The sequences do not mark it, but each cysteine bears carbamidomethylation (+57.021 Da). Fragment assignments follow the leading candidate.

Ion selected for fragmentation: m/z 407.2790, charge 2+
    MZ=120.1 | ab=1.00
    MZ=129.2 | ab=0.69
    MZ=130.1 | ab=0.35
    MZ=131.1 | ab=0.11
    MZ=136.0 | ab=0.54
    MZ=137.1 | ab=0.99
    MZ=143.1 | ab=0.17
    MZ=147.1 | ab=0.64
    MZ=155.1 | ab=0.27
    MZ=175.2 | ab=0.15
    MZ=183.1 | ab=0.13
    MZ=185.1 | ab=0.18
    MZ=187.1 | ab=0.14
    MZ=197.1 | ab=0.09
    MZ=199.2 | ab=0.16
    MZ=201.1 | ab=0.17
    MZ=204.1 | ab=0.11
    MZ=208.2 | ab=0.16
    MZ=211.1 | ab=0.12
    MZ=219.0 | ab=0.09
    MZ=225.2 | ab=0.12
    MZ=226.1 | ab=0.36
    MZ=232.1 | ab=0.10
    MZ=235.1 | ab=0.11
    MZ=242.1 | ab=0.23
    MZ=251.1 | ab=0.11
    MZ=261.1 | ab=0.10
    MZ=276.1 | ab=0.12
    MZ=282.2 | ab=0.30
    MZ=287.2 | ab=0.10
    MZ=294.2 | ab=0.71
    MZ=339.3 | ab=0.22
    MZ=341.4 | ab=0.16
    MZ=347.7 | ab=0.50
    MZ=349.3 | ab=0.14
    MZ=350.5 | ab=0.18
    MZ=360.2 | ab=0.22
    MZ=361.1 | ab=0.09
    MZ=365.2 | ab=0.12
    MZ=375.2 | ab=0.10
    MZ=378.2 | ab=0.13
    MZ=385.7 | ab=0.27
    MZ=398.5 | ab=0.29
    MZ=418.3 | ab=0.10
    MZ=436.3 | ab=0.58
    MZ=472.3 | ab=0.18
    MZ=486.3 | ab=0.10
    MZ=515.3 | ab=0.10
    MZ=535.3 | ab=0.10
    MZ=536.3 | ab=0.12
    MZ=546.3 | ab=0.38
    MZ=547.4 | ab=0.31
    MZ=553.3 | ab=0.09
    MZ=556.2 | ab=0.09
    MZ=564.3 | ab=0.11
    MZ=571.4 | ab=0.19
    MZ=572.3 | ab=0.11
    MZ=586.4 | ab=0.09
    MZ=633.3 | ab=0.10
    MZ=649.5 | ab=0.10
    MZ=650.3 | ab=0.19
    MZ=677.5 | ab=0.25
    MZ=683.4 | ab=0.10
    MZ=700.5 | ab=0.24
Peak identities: y1-H2O at 137.1, y1 at 155.1, y2-H2O at 208.2, y2 at 226.1, b2-H2O at 232.1, y3 at 339.3, b3-H2O at 360.2, b3 at 378.2, parent-H2O(2+) at 398.5, y4 at 436.3, y5 at 564.3, y6 at 677.5
Putative peptide: K(+8)IQPLAK(+8)
Est. probability: 0.99
Formula: C25[13C]12H68N6[15N]4O9
Bond coverage: 6 of 6
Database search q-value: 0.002
Source protein: Trifunctional purine biosynthetic protein adenosine-3 (GART, P22102)
Species: Homo sapiens

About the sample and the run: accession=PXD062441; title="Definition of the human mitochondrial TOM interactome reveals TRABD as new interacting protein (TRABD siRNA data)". The material is from Homo sapiens. Recorded for this sample: strain: HEK293 Flp-In T-REx; material: whole cell lysate; medium: SILAC DMEM high glucose with 10% dialyzed FBS; time: 72 h after siRNA transfection; silac mix: TRABD siRNA versus non-targeting siRNA. Digestion: trypsin. Mass spectrometer Orbitrap Ascend, fragmentation HCD. MS2 resolution: low (0.5 m/z tolerance).